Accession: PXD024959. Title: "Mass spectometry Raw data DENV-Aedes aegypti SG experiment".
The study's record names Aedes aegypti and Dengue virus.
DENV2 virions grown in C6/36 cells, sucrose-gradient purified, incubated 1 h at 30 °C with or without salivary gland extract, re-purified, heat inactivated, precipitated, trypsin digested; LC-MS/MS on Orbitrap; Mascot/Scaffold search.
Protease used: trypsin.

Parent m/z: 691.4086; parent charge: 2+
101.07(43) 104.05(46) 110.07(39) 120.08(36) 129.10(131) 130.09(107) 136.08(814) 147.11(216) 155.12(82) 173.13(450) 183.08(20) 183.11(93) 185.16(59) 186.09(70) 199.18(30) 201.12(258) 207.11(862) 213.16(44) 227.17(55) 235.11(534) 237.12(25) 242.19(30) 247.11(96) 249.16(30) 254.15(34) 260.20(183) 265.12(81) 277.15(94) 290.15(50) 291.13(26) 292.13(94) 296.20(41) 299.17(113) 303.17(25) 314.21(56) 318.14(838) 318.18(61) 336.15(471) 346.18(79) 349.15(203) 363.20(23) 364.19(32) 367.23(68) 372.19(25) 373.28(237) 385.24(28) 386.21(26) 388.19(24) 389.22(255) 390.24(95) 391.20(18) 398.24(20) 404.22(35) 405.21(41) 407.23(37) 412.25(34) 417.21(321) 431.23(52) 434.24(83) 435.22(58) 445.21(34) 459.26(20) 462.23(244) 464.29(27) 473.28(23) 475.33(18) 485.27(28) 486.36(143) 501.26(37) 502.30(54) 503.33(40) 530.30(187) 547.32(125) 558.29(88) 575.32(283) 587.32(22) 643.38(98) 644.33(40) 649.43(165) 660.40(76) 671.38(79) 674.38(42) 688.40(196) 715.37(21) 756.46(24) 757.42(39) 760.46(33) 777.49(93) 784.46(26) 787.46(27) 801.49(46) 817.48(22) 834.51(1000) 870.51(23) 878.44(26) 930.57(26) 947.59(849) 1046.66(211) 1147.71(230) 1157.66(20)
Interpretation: AYTVLGQYLLLK
Confidence in the match: 99%
PTMs: none
Molecular formula: C67H108N14O17
Backbone bonds with an ion: 10 of 11
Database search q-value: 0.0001
Source protein: Barrier-to-autointegration factor-like protein (AaeL_AAEL008692, Q16Y17)
Species: Aedes aegypti
Order not shown by the fragments: A1-Y2
Fragment ions: 147.11 y1 | 260.20 y2 | 373.28 y3 | 486.36 y4 | 649.43 y5 | 777.49 y6 | 834.51 y7 | 947.59 y8 | 1046.66 y9 | 1147.71 y10 | 235.11 b2 | 336.15 b3 | 435.22 b4 | 129.10 y1-H2O | 130.09 y1-NH3 | 242.19 y2-H2O | 760.46 y6-NH3 | 817.48 y7-NH3 | 930.57 y8-NH3 | 318.14 b3-H2O | 417.21 b4-H2O | 530.30 b5-H2O | 587.32 b6-H2O | 715.37 b7-H2O | 878.44 b8-H2O | 207.11 a2 | 407.23 a4 | 173.13 int(TV-CO) | 183.11 int(TV-H2O) | 185.16 int(VL-CO) | 186.09 int(GQ) | 199.18 int(LL-CO) | 201.12 int(TV) | 213.16 int(VL) | 227.17 int(LL) | 237.12 int(YT-CO) | 247.11 int(YT-H2O) | 249.16 int(YL-CO) | 265.12 int(YT) | 277.15 int(YL) | 292.13 int(QY) | 296.20 int(TVL-H2O) | 299.17 int(LGQ) | 314.21 int(TVL) | 346.18 int(YTV-H2O) | 349.15 int(GQY) | 364.19 int(YTV) | 390.24 int(YLL) | 398.24 int(VLGQ) | 405.21 int(QYL) | 462.23 int(LGQY) | 101.07 immonium Q | 136.08 immonium Y